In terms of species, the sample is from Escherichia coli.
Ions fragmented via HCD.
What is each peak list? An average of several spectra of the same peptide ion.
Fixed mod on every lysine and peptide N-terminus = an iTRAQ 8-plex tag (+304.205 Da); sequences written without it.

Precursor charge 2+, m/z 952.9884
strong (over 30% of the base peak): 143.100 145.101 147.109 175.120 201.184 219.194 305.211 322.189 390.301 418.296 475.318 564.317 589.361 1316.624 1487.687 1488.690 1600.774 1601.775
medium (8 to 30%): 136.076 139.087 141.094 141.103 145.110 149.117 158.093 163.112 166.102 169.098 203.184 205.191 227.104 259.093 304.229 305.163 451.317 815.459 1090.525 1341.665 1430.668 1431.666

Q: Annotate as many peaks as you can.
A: 136.076 = imm(Y) | 158.093 = y1-NH3 | 175.120 = y1 | 227.104 = int. PE | 305.163 = y2-NH3 | 305.211 = cleaved tag | 322.189 = y2 | 390.301 = a1 | 418.296 = b1 | 475.318 = b2 | 564.317 = y4 | 589.361 = b3 | 815.459 = b5 | 1090.525 = y8 | 1316.624 = y10 | 1341.665 = b9 | 1430.668 = y11 | 1431.666 = y11 iso1 | 1487.687 = y12 | 1488.690 = y12 iso1

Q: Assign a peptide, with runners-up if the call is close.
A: IGNPEYFTDIEFR, 0.99

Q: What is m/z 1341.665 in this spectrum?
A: The peak at m/z 1341.665 comes from b9, that is, the first 9 residues (IGNPEYFTD), charge 1+.

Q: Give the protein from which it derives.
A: Protein UshA (ushA, P07024), residues 178 to 190.